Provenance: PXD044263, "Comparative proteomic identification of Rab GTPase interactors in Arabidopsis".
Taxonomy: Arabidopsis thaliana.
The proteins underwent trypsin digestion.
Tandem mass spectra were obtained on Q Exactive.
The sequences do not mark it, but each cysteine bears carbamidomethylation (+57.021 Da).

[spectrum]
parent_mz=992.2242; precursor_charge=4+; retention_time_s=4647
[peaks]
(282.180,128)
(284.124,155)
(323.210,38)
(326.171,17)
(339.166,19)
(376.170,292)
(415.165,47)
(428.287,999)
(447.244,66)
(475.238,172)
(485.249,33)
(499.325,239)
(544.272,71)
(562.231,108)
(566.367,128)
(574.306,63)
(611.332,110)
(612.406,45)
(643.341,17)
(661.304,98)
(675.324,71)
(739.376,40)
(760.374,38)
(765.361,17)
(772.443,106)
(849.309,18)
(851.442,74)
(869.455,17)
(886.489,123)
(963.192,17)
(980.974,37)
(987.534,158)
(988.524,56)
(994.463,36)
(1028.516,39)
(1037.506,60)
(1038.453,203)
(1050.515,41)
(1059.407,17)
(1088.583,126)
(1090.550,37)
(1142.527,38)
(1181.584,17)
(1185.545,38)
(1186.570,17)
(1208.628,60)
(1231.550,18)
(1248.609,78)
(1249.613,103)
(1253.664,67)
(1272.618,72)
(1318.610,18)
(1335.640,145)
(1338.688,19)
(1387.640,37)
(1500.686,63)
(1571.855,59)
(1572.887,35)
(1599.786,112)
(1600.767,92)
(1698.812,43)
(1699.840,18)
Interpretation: DAPMFVVGVNEHEYKSDLDIVSNASCTTNCLAPLAK, probability 0.90
Mods: only the fixed ones
Elemental formula: C170H269N45O58S3
Error: +0.8 ppm
Matched intensity: 63%
Annotation:
ion	m/z
y4	428.287
y5	499.325
y6	612.406
y7	772.443
y8	886.489
y9	987.534
y10	1088.583
y11	1248.609
y12	1335.640
y28+++	1050.515
b3	284.124
b4	415.165
b5	562.231
b6	661.304
b7	760.374
y8-NH3	869.455
y12-NH3	1318.610
b11-NH3	1142.527
b15-H2O	1698.812
int. LAP	282.180
int. PMF	376.170
int. PMFV	475.238
int. PMFVV	574.306
y11 13C	1249.613